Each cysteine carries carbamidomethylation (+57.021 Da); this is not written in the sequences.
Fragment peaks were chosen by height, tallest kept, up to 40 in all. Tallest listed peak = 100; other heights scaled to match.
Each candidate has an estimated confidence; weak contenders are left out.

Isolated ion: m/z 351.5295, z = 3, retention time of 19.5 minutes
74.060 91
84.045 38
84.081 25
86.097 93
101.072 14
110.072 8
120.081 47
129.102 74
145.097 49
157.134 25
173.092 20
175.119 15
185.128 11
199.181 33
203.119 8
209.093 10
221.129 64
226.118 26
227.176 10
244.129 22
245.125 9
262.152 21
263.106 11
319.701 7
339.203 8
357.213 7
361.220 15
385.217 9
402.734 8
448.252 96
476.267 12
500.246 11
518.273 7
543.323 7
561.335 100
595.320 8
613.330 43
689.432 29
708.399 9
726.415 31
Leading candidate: TFDKLSVSR
Assignment confidence: high, 99%
Molecular formula: C46H77N13O15
Matched intensity: 59%
Bond coverage: 8 of 8
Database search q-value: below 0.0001
Protein: Uncharacterized protein (SMACR_02856, A0A8S8ZPR3)
Location: 64-72
Precursor neutral mass: 1051.567 Da
Order not shown by the fragments: none
Identified fragments: a(1) at 74.060; K-NH3 immonium at 84.081; L/I immonium at 86.097; F immonium at 120.081; y(1) at 175.119; a(2) at 221.129; int DK at 244.129; y(2)-NH3 at 245.125; y(2) at 262.152; int FD at 263.106; int DKL at 357.213; y(3) at 361.220; y(7)²⁺ at 402.734; y(4) at 448.252; y(8)²⁺ at 476.267; y(5)-H2O at 543.323; y(5) at 561.335; y(6) at 689.432

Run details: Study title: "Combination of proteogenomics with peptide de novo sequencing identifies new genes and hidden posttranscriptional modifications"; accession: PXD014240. The material is from Sordaria macrospora. Recorded for this sample: strain: R19027 (wild type); genotype: wild type; genome: PRJNA391581; material: mycelium; time: 7 days; medium: BMM liquid medium; method: trypsin digestion, pH 8. The enzyme used for digestion was trypsin.